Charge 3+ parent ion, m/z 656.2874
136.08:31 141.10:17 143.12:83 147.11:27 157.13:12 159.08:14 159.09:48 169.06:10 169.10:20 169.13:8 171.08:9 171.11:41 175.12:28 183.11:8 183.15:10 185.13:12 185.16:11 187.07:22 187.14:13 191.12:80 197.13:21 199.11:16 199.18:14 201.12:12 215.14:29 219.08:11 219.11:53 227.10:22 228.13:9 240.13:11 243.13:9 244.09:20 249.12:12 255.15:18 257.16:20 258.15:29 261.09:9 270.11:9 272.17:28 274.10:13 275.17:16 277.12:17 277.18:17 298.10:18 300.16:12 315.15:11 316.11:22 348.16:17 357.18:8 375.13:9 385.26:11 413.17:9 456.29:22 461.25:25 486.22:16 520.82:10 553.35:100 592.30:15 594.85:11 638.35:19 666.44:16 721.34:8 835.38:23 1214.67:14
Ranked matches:
1) AVEGEISADMENEMWQK: 90%
Formula: C82H127N21O31S2 | Monoisotopic mass: 1965.8448 Da | Error: -2.3 ppm | Explained intensity: 32% | Protein: Putative Nitrite oxidoreductase, cytochrome c containing membrane subunit (NITMOv2_3640, A0A0K2GHE3) | Measured neutral mass: 1965.840 Da | Order not fixed by the main ion series: A1-V2, I6-E11
Ion assignments: a2 at 143.12, y1 at 147.11, imm(W) at 159.09, b2 at 171.11, y2-H2O at 257.16, y2-NH3 at 258.15, SAD internal at 274.10, y2 at 275.17, b3 at 300.16, EGE internal at 316.11, b4 at 357.18, MEN internal at 375.13, y3 at 461.25, b5 at 486.22, y4 at 592.30, y5 at 721.34, y6 at 835.38

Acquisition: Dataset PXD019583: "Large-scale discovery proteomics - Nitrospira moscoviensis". The sample was obtained from Nitrospira moscoviensis. Conditions of this sample: strain: M-1; genome: NZ_CP011801.1; material: cells; medium: NOB mineral salts medium with nitrite; setting: membrane bioreactor, steady state; extract: membrane protein fraction (DDM solubilised). Digestion enzyme: trypsin. Which instrument? Q Exactive.